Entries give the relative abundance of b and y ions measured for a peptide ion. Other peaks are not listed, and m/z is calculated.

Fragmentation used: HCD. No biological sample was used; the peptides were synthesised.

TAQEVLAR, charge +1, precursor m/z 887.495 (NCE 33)
173.092	8 b2+
175.119	96 y1+
246.156	10 y2+
301.151	24 b3+
430.193	100 b4+
458.309	71 y4+
529.262	51 b5+
642.346	24 b6+
713.383	9 b7+

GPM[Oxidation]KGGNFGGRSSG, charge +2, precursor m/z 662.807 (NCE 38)
155.081	23 b2+
302.117	11 b3+
406.204	3 y4+
430.212	2 b4+
463.226	3 y5+
487.233	2 b5+
512.252	16 y11++
520.247	15 y6+
634.296	3 y13++
667.316	12 y7+
781.359	7 y8+
838.380	26 y9+
895.402	100 y10+
1023.497	40 y11+

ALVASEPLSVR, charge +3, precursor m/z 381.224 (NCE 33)
175.119	48 y1+
185.128	45 b2+
274.187	6 y2+
284.197	20 b3+
286.182	35 y5++
361.219	36 y3+
474.303	50 y4+
571.356	100 y5+
787.431	17 y7+
858.468	19 y8+

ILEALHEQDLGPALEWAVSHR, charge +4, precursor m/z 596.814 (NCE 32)
175.119	24 y1+
227.175	48 b2+
249.643	3 y4++
285.161	6 y5++
312.178	9 y2+
339.203	5 b6++
356.218	5 b3+
378.201	21 y6++
399.210	44 y3+
427.255	2 b4+
442.722	10 y7++
498.278	62 y4+
525.267	6 b9++
534.783	3 y9++
569.315	89 y5+
583.309	28 y10++
610.320	9 b11++
611.820	19 y11++
615.639	6 y16+++
653.334	9 y17+++
658.846	5 b12++
668.362	7 y12++
677.013	9 y18+++
694.364	8 b13++
720.027	27 y19+++
755.395	100 y6+
757.722	24 y20+++
854.426	8 y15++
884.437	65 y7+
908.467	4 b16++
922.956	6 y16++
934.499	3 b8+
979.498	4 y17++
997.521	23 y8+
1049.526	12 b9+
1068.558	10 y9+
1165.611	9 y10+
1219.632	9 b11+
1222.633	8 y11+
1387.722	5 b13+

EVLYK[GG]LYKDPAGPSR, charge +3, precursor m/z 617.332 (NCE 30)
175.119	5 y1+
229.118	24 b2+
292.661	29 y6++
342.202	5 b3+
350.175	2 y7++
359.204	5 y3+
414.222	10 y8++
416.225	22 y4+
487.262	18 y5+
495.754	10 y9++
552.296	12 y10++
584.315	100 y6+
673.365	48 y11++
699.342	27 y7+
746.396	2 b12++
754.896	59 y12++
811.438	76 y13++
827.437	10 y8+
860.973	4 y14++
990.500	11 y9+
1023.551	1 b7+
1103.584	9 y10+
1266.673	2 b9+

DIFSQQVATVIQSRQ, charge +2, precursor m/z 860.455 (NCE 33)
147.076	16 y1+
229.118	38 b2+
303.178	8 y2+
376.187	27 b3+
390.210	26 y3+
463.219	12 b4+
518.268	41 y4+
591.277	8 b5+
631.352	57 y5+
719.336	13 b6+
730.421	26 y6+
746.399	1 y13++
787.420	2 b14++
818.404	12 b7+
831.468	48 y7+
889.441	2 b8+
902.505	100 y8+
1001.574	50 y9+
1129.632	35 y10+
1257.691	8 y11+
1344.723	11 y12+

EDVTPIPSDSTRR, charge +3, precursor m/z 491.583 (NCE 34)
175.119	9 y1+
245.077	18 b2+
260.154	6 y4++
344.145	3 b3+
361.183	6 y6++
409.709	100 y7++
445.193	1 b4+
466.251	10 y8++
514.778	73 y9++
519.300	5 y4+
565.302	22 y10++
614.836	6 y11++
672.349	2 y12++
818.411	10 y7+

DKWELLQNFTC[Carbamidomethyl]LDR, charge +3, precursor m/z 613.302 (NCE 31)
175.119	30 y1+
244.129	7 b2+
290.146	10 y2+
332.658	3 y5++
403.230	13 y3+
430.208	10 b3+
559.251	13 b4+
563.261	57 y4+
664.308	100 y5+
672.335	40 b5+
785.419	27 b6+
811.377	43 y6+
913.478	17 b7+
925.420	43 y7+
1027.521	23 b8+
1053.478	7 y8+

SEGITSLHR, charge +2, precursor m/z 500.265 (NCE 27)
175.119	12 y1+
217.082	32 b2+
274.103	41 b3+
307.174	5 y5++
312.178	9 y2+
363.716	2 y6++
387.187	4 b4+
392.227	25 y7++
425.262	6 y3+
456.749	6 y8++
512.294	23 y4+
613.342	100 y5+
726.426	10 y6+
783.447	78 y7+
825.410	2 b8+

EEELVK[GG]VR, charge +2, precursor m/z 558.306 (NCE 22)
175.119	15 y1+
259.092	19 b2+
274.187	23 y2+
308.200	2 y4++
364.742	7 y5++
388.135	18 b3+
429.264	8 y6++
471.251	1 b7++
493.785	3 y7++
501.219	12 b4+
516.325	100 y3+
600.288	9 b5+
615.394	74 y4+
728.478	28 y5+
842.425	3 b6+
857.520	36 y6+
941.494	3 b7+

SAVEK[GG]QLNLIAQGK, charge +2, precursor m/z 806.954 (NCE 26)
147.113	5 y1+
159.076	9 b2+
204.134	46 y2+
258.145	21 b3+
332.193	31 y3+
387.187	12 b4+
403.230	100 y4+
516.314	30 y5+
549.301	1 b9++
605.843	2 b10++
613.864	31 y10++
629.325	23 b5+
629.398	11 y6+
678.386	40 y11++
705.391	2 b12++
727.920	56 y12++
733.902	1 b13++
743.441	48 y7+
757.384	17 b6+
763.438	4 y13++
856.525	44 y8+
870.468	21 b7+
984.584	63 y9+
1097.595	18 b9+
1210.679	34 b10+
1226.722	28 y10+
1281.716	15 b11+
1355.764	20 y11+
1409.775	13 b12+
1454.833	2 y12+
1466.796	2 b13+

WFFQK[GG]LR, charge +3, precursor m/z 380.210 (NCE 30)
175.119	52 y1+
288.203	100 y2+
334.155	15 b2+
403.238	5 y5++
481.223	17 b3+
530.341	53 y3+
609.282	8 b4+
658.399	51 y4+
805.468	16 y5+

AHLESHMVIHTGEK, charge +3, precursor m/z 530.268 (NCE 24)
147.113	6 y1+
209.103	42 b2+
276.155	3 y2+
322.187	10 b3+
333.177	2 y3+
338.164	21 b6++
342.687	2 y6++
392.222	3 y7++
403.684	19 b7++
434.225	5 y4+
451.230	4 b4+
453.219	19 b8++
457.742	14 y8++
509.761	5 b9++
526.271	5 y9++
538.262	2 b5+
569.787	14 y10++
571.283	8 y5+
578.290	4 b10++
634.309	16 y11++
675.321	10 b6+
684.367	22 y6+
690.851	100 y12++
721.846	9 b13++
759.380	2 y13++
783.436	18 y7+
806.361	4 b7+
905.430	2 b8+
914.476	11 y8+

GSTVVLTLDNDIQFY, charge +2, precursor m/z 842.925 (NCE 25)
182.081	51 y1+
329.150	100 y2+
345.177	26 b4+
444.245	38 b5+
457.208	26 y3+
557.329	33 b6+
658.377	21 b7+
914.389	7 y7+
1027.473	17 y8+
1115.558	17 b11+
1128.521	24 y9+
1228.642	17 b12+
1340.673	8 y11+
1356.701	26 b13+